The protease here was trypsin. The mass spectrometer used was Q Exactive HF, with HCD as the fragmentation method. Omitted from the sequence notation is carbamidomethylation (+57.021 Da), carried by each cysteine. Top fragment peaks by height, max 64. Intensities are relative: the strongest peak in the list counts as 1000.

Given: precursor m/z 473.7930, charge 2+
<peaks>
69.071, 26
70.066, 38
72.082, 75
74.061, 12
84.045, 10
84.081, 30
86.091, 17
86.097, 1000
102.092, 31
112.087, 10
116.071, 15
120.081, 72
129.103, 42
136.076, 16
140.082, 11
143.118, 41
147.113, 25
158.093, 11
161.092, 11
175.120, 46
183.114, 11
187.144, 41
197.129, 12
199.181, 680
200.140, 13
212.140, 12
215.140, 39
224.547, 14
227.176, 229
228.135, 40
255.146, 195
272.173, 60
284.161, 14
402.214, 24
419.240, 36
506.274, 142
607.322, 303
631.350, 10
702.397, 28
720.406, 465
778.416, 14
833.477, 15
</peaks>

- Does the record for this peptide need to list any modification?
  No modifications to list.

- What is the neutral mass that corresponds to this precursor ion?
  It is 945.571 Da, since (m/z − 1.00728) × 2 gives that value.

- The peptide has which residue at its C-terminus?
  R, arginine.

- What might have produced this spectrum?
    LIITSFPR - 0.99

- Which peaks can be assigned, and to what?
  - 70.066: immonium P
- 74.061: immonium T
- 86.097: immonium L/I
- 112.087: immonium R-NH3
- 120.081: immonium F
- 158.093: y1-NH3
- 175.120: y1
- 187.144: internal-IT-CO
- 197.129: internal-IT-H2O
- 199.181: a2
- 215.140: internal-IT
- 227.176: b2
- 255.146: y2-NH3
- 272.173: y2
- 402.214: y3-NH3
- 419.240: y3
- 506.274: y4
- 607.322: y5
- 702.397: y6-H2O
- 720.406: y6

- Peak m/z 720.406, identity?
  Assignment for m/z 720.406: y6, i.e. the last 6 residues (ITSFPR), charge 1+.

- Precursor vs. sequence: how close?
  The mass error is +7.1 ppm, as the calculated m/z is 473.7897.

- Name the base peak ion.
  m/z 86.097 is labelled immonium L/I, which refers to the immonium ion of leucine or isoleucine.

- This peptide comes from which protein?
  Threonine dehydratase (SMACR_07383, A0A8S8ZL54), residues 119 to 126.